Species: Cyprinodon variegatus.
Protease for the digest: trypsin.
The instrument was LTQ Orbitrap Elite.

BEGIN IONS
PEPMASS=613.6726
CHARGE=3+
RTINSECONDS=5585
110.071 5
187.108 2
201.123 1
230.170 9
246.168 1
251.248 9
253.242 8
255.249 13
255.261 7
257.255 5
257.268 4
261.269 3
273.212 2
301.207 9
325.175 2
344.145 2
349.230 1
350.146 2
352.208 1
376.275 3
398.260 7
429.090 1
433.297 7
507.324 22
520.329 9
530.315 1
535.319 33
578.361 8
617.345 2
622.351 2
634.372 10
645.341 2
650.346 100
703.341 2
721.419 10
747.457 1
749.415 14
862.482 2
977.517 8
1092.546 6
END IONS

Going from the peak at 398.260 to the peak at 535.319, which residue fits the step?
The interval measures 137.059 and matches histidine (H), residue mass 137.059.

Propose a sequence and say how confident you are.
[TMT6plex]-APHDVIDDINSGK[TMT6plex]
Posterior probability: 0.99

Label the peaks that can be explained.
b4 650.35, b3 535.32, a3 507.32, b5 749.42, y4 634.37, a5 721.42, y3 520.33, whole tag 230.17, b1 301.21, b7 977.52, y2 433.30, b2 398.26, b8 1092.55, imm(H) 110.07, y1 376.28, a4 622.35, y4-NH3 617.35, int PHD 350.15, a1 273.21, int IDD 344.15, y5 747.46

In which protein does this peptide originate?
Large ribosomal subunit protein uL11 (A0A3Q2EJW1), residues 147 to 159.

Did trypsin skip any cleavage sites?
It has none.